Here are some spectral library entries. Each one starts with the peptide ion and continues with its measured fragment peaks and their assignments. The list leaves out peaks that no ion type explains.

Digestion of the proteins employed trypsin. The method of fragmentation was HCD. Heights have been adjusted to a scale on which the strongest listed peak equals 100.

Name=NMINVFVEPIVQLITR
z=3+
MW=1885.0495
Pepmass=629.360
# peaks
175.120; 16% y1
183.149; 37% int PI-CO
186.125; 11% y3-H2O^2
211.144; 16% int PI
218.096; 19% a2
219.150; 12% int VF-CO
228.135; 23% int IN
246.091; 25% b2
247.143; 6% int VF
259.141; 10% y2-NH3
276.167; 16% y2
327.203; 10% int INV
341.217; 8% int IVQ
359.175; 24% b3
361.187; 16% int NVF
389.251; 25% y3
438.273; 8% int PIVQ
470.303; 9% y8^2
470.802; 10% y8^2 isotope
473.219; 8% b4
502.335; 35% y4
555.261; 11% b5-NH3
572.288; 30% b5
702.335; 11% b6-NH3
729.462; 77% y6
842.549; 28% y7
939.600; 100% y8
1068.637; 14% y9
1069.648; 16% y9 isotope
Certainty: 99%

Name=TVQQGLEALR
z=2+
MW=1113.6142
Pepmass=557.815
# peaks
84.045; 27% Imm-E-H2O
86.097; 90% Imm-L/I
101.072; 53% Imm-Q
102.055; 10% Imm-E
143.118; 7% int GL-CO
157.134; 5% int AL-CO
158.093; 6% y1-NH3
171.113; 5% int GL
173.129; 100% a2
175.119; 32% y1
185.129; 4% int AL
201.124; 33% b2
215.139; 8% int LE-CO
228.135; 5% int VQ
243.133; 12% int LE
257.125; 7% int QQ
271.176; 5% y2-NH3
288.202; 4% y2
329.182; 8% b3
359.240; 22% y3
448.751; 35% y8-H2O^2
457.752; 5% y8^2
470.272; 5% y4-H2O
488.285; 17% y4
601.363; 6% y5
658.390; 40% y6
769.420; 7% y7-NH3
786.447; 25% y7
897.484; 17% y8-NH3
914.504; 33% y8
Certainty: 99%

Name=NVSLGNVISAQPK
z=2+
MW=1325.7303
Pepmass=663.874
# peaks
101.072; 7% Imm-Q
129.103; 20% y1-H2O
130.087; 9% y1-NH3
147.113; 17% y1
173.129; 12% int SL-CO
186.124; 100% a2
197.093; 5% b2-NH3
201.124; 14% int SL
214.119; 49% b2
226.155; 4% y2-H2O
244.166; 26% y2
271.141; 7% int GNV
283.141; 31% b3-H2O
301.153; 10% b3
354.213; 6% y3-H2O
355.197; 7% y3-NH3
384.226; 5% int LGNV
443.262; 10% y4
453.243; 4% b5-H2O
454.229; 6% b5-NH3
471.256; 10% b5
530.294; 17% y5
643.378; 22% y6
856.489; 6% y8
913.510; 28% y9
1026.595; 10% y10
1113.627; 30% y11
Certainty: 99%